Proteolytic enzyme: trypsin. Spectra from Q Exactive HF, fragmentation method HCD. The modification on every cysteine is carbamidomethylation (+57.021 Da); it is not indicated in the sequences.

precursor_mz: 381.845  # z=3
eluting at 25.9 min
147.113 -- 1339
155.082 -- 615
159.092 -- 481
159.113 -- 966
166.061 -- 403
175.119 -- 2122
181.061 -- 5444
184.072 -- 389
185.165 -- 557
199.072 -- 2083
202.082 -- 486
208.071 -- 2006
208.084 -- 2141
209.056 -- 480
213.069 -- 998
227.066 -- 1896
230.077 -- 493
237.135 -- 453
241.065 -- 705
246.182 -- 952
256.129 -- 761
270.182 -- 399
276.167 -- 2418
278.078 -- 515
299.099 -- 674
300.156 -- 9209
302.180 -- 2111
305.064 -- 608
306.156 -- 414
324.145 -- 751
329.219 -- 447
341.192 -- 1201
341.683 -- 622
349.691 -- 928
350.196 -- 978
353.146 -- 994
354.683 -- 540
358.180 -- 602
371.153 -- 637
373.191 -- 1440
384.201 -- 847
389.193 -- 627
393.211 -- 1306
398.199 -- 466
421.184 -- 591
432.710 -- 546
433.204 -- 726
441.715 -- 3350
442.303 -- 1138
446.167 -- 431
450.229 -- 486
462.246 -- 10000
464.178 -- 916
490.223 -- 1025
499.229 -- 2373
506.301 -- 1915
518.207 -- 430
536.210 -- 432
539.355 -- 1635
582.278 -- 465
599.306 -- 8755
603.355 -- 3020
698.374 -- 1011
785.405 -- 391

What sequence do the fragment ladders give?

Precursor m/z = 381.845, charge = 3+, neutral mass = 1142.513 Da.

The y series is read from the C-terminus and starts from water plus a proton (19.018):
y1 175.119: +156.101 = R
y2 276.167: +101.048 = T
y3 462.246: +186.079 = W
y4 599.306: +137.060 = H
y5 698.374: +99.068 = V
y6 785.405: +87.031 = S
Going from the last y ion to the whole peptide (MH+): 358.12 = a gap, not read here

From these steps alone: <358.12>SVHWTR.

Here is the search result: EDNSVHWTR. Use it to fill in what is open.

358.12 Da is EDN, whose residues add up to 358.112.
The whole peptide comes to 1142.510 Da, against 1142.513 measured.

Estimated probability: 0.99
Marked peaks:
175.119: y1
276.167: y2
462.246: y3
599.306: y4
300.156: y4^2+
698.374: y5
349.691: y5^2+
785.405: y6
393.211: y6^2+
450.229: y7^2+
582.278: y4-NH3
384.201: y6-H2O^2+
441.715: y7-NH3^2+
499.229: y8-NH3^2+
227.066: b2-H2O
184.072: internal-NS-H2O
202.082: internal-NS
230.077: internal-DN
237.135: internal-VH
324.145: internal-HW
159.092: imm(W)